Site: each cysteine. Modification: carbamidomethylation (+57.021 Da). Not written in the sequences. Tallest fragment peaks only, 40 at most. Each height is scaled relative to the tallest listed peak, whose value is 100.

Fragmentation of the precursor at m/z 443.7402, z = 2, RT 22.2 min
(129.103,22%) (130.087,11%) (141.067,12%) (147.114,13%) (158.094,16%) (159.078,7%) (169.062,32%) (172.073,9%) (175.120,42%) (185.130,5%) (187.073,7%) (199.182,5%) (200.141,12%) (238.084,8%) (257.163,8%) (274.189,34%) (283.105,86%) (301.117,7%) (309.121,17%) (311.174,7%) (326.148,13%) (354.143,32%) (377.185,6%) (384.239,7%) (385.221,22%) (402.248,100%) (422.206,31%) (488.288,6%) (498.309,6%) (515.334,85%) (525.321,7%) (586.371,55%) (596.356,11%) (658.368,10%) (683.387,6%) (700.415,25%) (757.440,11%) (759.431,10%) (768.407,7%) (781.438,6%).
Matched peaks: 158.09 is y1-NH3 | 159.08 is a2 | 169.06 is b2-H2O | 172.07 is int(GN) | 175.12 is y1 | 185.13 is int(AL) | 187.07 is b2 | 257.16 is y2-NH3 | 274.19 is y2 | 283.11 is b3-H2O | 301.12 is b3 | 354.14 is b4-H2O | 384.24 is y3-H2O | 385.22 is y3-NH3 | 402.25 is y3 | 498.31 is y4-NH3 | 515.33 is y4 | 586.37 is y5 | 683.39 is y6-NH3 | 700.42 is y6 | 757.44 is y7
Call: EGNALQVR [99%]
Modified residues: none
Intensity explained: 74%
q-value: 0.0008
Source protein: Integrin-linked protein kinase (LOC113497766, A0A7E5VY61)
Location: 10-17
Order not fixed by the main ion series: none

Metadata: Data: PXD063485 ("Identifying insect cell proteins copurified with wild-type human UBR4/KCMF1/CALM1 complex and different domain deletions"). The sample was obtained from Trichoplusia ni. Experimental condition: strain: High Five cells; material: purified recombinant human UBR4/KCMF1/CALM1 complex with copurified insect proteins; extract: HisTrap affinity and size-exclusion purification. Proteolysis was carried out with trypsin. Spectra were recorded on Orbitrap Exploris 480 using HCD fragmentation.